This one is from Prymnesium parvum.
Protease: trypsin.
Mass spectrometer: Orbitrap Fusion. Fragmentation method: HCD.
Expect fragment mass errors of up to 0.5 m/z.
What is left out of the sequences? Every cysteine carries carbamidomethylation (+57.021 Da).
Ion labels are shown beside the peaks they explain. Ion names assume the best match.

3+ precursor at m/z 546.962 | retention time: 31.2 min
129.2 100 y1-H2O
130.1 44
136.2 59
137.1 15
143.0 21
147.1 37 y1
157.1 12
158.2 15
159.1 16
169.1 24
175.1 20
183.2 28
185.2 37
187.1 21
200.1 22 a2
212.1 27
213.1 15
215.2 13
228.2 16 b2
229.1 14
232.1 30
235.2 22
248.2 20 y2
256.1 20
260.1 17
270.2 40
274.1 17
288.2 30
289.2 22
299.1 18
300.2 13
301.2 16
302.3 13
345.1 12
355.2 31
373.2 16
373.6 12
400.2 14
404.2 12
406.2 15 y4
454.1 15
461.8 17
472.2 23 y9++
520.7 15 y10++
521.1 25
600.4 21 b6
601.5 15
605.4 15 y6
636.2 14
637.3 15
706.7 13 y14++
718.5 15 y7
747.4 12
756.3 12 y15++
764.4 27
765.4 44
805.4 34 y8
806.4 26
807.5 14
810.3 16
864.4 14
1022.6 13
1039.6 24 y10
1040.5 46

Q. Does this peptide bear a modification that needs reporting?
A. None.

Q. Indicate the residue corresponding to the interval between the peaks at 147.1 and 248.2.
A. Difference 101.1, in line with threonine (T) (residue mass 101.0).

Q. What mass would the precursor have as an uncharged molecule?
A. From (m/z − 1.00728) × 3 we get 1637.864 Da.

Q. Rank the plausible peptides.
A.
1) KVEGSVPHSLAQASTK: 99%

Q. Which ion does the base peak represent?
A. For m/z 129.2, the assignment is y1-H2O: the last residue (K), charge 1+ after loss of water.

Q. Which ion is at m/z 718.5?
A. The peak at m/z 718.5 is the ion y7, which here means the last 7 residues (LAQASTK), charge 1+.

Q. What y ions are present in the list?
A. y1, y2, y4, y6, y7, y8, y9, y10, y14 and y15.